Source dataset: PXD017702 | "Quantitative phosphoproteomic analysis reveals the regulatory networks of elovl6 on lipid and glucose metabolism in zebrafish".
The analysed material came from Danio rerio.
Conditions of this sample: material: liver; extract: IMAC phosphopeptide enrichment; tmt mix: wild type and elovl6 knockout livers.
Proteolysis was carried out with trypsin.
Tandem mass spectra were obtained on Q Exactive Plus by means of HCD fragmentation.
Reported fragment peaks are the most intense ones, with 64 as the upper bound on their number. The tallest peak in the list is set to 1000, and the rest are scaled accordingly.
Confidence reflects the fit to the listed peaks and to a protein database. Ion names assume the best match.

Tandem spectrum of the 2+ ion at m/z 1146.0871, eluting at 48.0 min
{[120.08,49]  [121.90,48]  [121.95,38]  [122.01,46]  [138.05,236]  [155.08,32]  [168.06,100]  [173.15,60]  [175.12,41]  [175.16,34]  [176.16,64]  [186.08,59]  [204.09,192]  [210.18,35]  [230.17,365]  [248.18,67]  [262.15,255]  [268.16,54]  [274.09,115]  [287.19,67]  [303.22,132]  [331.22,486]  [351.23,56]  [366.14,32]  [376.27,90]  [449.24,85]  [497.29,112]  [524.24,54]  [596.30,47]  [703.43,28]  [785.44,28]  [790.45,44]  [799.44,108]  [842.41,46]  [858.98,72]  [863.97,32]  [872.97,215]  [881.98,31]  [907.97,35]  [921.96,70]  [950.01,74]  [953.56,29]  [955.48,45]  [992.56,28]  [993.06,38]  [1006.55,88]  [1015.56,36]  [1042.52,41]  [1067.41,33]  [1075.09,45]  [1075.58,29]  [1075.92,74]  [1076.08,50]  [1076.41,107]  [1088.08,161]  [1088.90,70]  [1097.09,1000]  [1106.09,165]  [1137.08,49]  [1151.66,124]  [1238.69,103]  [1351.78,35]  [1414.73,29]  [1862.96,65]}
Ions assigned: 1097.09 prec-H3PO4^2+, 331.22 b1, 230.17 tag ion, 872.97 b12-H3PO4^2+, 303.22 a1, 1151.66 y8, 497.29 b3-H3PO4, 799.44 b11-H3PO4^2+, 1238.69 y9, 1006.55 b15-H3PO4^2+, 449.24 y4, 950.01 b14-H3PO4^2+, 921.96 b12^2+, 1862.96 y15-H3PO4, 268.16 int PGL, 120.08 immonium F, 1137.08 prec-H2O^2+, 596.30 y5, 842.41 b6-H3PO4, 955.48 b7-H3PO4, 1042.52 b8-H3PO4, 1351.78 y10, 155.08 int PG, 953.56 y6, 703.43 int PTK[TMT6plex]F
Possible peptides:
1. [TMT6plex]-TPS[Phospho]SEEISPTK[TMT6plex]FPGLY, 75%
2. [TMT6plex]-TPSS[Phospho]EEISPTK[TMT6plex]FPGLY, 25%
The site of the modification is ambiguous.
Organism: Danio rerio; Observed mass: 2290.160 Da